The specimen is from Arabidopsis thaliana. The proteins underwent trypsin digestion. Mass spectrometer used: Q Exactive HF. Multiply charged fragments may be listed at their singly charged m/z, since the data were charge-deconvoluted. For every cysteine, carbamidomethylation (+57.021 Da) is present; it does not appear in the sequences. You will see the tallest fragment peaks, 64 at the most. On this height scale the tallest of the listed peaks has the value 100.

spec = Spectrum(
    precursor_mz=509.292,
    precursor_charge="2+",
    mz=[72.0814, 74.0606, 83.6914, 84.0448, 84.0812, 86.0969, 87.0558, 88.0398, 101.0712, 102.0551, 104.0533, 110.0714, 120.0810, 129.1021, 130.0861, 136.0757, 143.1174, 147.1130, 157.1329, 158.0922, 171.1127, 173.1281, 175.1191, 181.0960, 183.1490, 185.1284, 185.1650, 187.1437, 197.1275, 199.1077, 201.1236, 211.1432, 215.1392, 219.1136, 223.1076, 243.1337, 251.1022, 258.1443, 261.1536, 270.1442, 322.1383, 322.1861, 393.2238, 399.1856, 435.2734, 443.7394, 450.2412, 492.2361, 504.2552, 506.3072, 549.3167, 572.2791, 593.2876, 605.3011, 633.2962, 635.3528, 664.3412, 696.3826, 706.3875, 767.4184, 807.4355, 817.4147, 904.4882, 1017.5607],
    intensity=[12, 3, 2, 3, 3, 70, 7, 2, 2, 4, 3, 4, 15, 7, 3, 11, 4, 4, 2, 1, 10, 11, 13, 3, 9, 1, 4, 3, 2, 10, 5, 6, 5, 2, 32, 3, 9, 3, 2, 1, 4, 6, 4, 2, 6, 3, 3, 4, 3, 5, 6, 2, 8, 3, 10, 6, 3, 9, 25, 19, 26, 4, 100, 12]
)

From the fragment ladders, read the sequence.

Precursor at m/z 509.292 and 2+, hence neutral mass 1016.569 Da.

y-ion series, C-terminus onward, starting at 19.018 (water plus a proton):
y1 175.1191: +156.1013 = R
y3 393.2238: +218.1047 = a gap that could be A + F
y4 506.3072: +113.0834 = L/I
y5 635.3528: +129.0456 = E
y6 706.3875: +71.0347 = A
y7 807.4355: +101.0480 = T
y8 904.4882: +97.0527 = P
MH+ exceeds the last y ion by 113.09, corresponding to L/I

Partial sequence: LPTAEL[218.1047 Da]R. Leu and Ile weigh the same, so both are written L.

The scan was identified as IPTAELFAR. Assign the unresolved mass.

218.1047 = FA (calculated 218.106)
The peptide's calculated mass is 1016.565 Da.

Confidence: firm
Annotated peaks: 74.0606: immonium T | 84.0448: immonium E-H2O | 86.0969: immonium L/I | 102.0551: immonium E | 120.0810: immonium F | 158.0922: y1-NH3 | 171.1127: internal PT-CO | 175.1191: y1 | 181.0960: internal PT-H2O | 183.1490: a2 | 199.1077: internal PT | 211.1432: b2 | 215.1392: internal EL-CO | 219.1136: internal FA | 243.1337: internal EL | 270.1442: internal PTA | 393.2238: y3 | 399.1856: internal PTAE | 443.7394: y8-H2O 2+ | 506.3072: y4 | 635.3528: y5 | 706.3875: y6 | 807.4355: y7 | 904.4882: y8